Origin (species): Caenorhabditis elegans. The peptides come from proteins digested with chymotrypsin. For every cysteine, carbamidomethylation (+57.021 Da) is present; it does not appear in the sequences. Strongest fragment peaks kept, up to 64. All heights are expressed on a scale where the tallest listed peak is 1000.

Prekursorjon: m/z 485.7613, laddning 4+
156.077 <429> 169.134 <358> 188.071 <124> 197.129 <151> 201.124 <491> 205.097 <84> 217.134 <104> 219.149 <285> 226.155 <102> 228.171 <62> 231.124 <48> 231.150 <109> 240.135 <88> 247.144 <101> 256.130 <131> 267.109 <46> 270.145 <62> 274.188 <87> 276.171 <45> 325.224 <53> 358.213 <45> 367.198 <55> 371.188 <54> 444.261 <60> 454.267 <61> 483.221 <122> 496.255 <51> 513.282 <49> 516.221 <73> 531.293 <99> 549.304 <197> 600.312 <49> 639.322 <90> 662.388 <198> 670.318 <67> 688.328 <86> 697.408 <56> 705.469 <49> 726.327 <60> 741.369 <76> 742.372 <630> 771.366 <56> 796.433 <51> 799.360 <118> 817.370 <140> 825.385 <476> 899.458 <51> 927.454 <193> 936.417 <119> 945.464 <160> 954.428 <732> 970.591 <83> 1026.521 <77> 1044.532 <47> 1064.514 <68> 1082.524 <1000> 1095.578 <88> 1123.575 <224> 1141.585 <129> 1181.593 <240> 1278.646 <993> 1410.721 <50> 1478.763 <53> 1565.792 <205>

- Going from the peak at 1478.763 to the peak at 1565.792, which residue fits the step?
  Observed 87.029, residue mass 87.032, matched to serine (S).

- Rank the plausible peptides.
  KFVSSLPVKEGERPTEH
ID confidence: 0.99

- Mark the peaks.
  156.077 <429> [y(1)] 169.134 <358> [internal PV-28] 188.071 <124> [none] 197.129 <151> [internal PV] 201.124 <491> [internal SL] 205.097 <84> [none] 217.134 <104> [none] 219.149 <285> [internal FV-28] 226.155 <102> [none] 228.171 <62> [internal VK] 231.124 <48> [none] 231.150 <109> [none] 240.135 <88> [none] 247.144 <101> [internal FV] 256.130 <131> [none] 267.109 <46> [y(2)-18] 270.145 <62> [none] 274.188 <87> [none] 276.171 <45> [b(2)] 325.224 <53> [internal PVK] 358.213 <45> [b(3)-17] 367.198 <55> [none] 371.188 <54> [none] 444.261 <60> [b(4)-18] 454.267 <61> [internal PVKE] 483.221 <122> [y(4)] 496.255 <51> [none] 513.282 <49> [none] 516.221 <73> [none] 531.293 <99> [b(5)-18] 549.304 <197> [b(5)] 600.312 <49> [none] 639.322 <90> [y(5)] 662.388 <198> [b(6)] 670.318 <67> [none] 688.328 <86> [none] 697.408 <56> [none] 705.469 <49> [none] 726.327 <60> [none] 741.369 <76> [none] 742.372 <630> [none] 771.366 <56> [none] 796.433 <51> [none] 799.360 <118> [none] 817.370 <140> [none] 825.385 <476> [y(7)] 899.458 <51> [none] 927.454 <193> [none] 936.417 <119> [y(8)-18] 945.464 <160> [none] 954.428 <732> [y(8)] 970.591 <83> [none] 1026.521 <77> [none] 1044.532 <47> [none] 1064.514 <68> [y(9)-18] 1082.524 <1000> [y(9)] 1095.578 <88> [none] 1123.575 <224> [none] 1141.585 <129> [none] 1181.593 <240> [y(10)] 1278.646 <993> [y(11)] 1410.721 <50> [none] 1478.763 <53> [y(13)] 1565.792 <205> [y(14)]

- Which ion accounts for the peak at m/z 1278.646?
  The ion y(11) accounts for m/z 1278.646: the last 11 residues (PVKEGERPTEH), charge 1+.

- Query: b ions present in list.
  b2, b5 and b6.

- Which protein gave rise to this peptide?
  Propionyl-CoA carboxylase alpha chain, mitochondrial (pcca-1, Q19842), residues 548 to 564.

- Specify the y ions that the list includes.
  y1, y4, y5, y7, y8, y9, y10, y11, y13 and y14.